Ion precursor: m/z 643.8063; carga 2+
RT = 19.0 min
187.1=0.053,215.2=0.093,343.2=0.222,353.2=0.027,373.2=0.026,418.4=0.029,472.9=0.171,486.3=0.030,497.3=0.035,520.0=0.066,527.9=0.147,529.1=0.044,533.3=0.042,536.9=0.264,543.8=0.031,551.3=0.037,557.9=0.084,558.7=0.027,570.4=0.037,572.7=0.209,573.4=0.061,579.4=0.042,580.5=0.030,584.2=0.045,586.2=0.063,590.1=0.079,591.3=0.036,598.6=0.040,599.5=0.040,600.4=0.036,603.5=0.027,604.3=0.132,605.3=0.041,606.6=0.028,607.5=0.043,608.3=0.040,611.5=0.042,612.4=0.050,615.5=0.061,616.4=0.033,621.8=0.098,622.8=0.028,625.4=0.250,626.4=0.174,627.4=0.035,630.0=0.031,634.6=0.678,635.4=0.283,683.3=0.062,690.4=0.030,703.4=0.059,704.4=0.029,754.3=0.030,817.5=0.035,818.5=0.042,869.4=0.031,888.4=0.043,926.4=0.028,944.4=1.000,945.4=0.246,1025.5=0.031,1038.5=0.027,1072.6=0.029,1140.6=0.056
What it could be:
1. DVQPGSVADRDQ	99%
Chemical formula: C51H83N17O22 | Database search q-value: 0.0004 | Peptide ends: one end was not made by the enzyme | Stretches of unproven order: D1-V2, P4-G5
Matched peaks: 418.4 y3 +RDQ | 533.3 y4 +D | 604.3 y5 +A | 703.4 y6 +V | 944.4 y9 +PGS | 472.9 y9²⁺ | 1072.6 y10 +Q | 536.9 y10²⁺ | 215.2 b2 +DV | 343.2 b3 +Q | 497.3 b5 +PG | 584.2 b6 +S | 683.3 b7 +V | 754.3 b8 +A | 869.4 b9 +D | 1025.5 b10 +R | 1140.6 b11 +D | 926.4 y9-H2O | 527.9 y10-H2O²⁺ | 187.1 a2 | 634.6 precursor-H2O²⁺ | 605.3 y5 13C | 704.4 y6 13C | 945.4 y9 13C

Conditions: Sample conditions: run type: standard; material: synthetic tryptic peptide pool. Setup: Orbitrap Fusion ETD, CID. The fragment scans are low resolution (about ±0.5 m/z). Sample: chemically synthesised peptides.